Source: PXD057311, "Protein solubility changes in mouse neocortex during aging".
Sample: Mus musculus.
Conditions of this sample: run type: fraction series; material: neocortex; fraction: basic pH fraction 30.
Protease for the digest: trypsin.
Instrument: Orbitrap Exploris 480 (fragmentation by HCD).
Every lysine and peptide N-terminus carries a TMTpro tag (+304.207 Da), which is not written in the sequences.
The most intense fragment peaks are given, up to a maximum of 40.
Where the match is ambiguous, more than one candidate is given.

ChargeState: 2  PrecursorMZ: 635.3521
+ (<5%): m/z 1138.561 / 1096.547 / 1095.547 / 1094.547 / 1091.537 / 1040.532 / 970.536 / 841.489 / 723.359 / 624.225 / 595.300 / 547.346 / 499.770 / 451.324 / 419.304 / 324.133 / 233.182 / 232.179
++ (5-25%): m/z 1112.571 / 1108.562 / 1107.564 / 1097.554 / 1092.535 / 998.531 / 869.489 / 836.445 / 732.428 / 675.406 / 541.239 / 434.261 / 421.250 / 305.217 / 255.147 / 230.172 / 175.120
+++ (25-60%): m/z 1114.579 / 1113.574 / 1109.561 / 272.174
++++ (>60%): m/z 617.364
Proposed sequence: EIQGHEPR (confident, 99%)
Modifications: only the fixed ones
Monoisotopic mass: 1268.6798 Da
Share of listed intensity explained: 32%
Bond coverage: 7 of 7
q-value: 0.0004
Taxon: Mus musculus
Measured neutral mass: 1268.690 Da
Annotation:
175.120 y1
255.147 y2-NH3
272.174 y2
305.217 cleaved tag
324.133 internal-GHE
434.261 b1
499.770 b6^2
547.346 b2
595.300 y5
675.406 b3
723.359 y6
732.428 b4
836.445 y7
841.489 a5
869.489 b5
970.536 a6
998.531 b6